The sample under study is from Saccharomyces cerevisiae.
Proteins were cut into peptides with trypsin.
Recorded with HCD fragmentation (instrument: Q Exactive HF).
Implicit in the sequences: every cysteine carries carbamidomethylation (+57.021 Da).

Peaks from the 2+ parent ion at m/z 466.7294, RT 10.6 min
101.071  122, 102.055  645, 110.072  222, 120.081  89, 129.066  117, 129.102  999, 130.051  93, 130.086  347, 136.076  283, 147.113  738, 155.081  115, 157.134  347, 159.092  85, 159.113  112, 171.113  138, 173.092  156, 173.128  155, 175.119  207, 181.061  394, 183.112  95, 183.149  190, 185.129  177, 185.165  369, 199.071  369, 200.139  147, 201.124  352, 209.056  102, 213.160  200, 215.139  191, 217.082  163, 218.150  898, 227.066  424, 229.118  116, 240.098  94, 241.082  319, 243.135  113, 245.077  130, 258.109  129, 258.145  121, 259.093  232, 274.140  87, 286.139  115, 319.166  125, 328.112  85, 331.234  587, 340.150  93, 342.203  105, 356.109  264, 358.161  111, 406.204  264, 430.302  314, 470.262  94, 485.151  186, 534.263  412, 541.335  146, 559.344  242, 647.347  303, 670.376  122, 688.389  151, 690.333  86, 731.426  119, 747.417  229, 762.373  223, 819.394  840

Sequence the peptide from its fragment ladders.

Neutral mass 931.444 Da (precursor m/z 466.7294, 2+).

From the C-terminus, the y series, with water plus one proton (19.018) as its origin:
y1 147.113: +128.095 = K
y2 218.150: +71.037 = A
y3 331.234: +113.084 = L/I
y4 430.302: +99.068 = V
y5 559.344: +129.042 = E
y6 688.389: +129.045 = E
Mass difference, last y ion to MH+: 244.06 = a gap that could be D + E

Sequence with mass gaps: <gap 244.06>EEVLAK. Mass does not tell L from I, so L stands for either.

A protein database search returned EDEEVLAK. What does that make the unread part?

ED accounts for the 244.06 gap (calc. 244.070).
Total: 931.450 Da calculated, 931.444 Da from the precursor.

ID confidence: 90%
Annotated peaks: 129.102: y1-H2O; 218.150: y2; 147.113: y1; 102.055: a1; 331.234: y3; 227.066: b2-H2O; 201.124: y2-NH3; 130.086: y1-NH3; 430.302: y4; 356.109: b3-H2O; 559.344: y5; 485.151: b4-H2O; 217.082: a2; 688.389: y6; 200.139: y2-H2O; 541.335: y5-H2O; 245.077: b2; 670.376: y6-H2O; 358.161: int EEV; 342.203: int EVL; 340.150: int EEV-H2O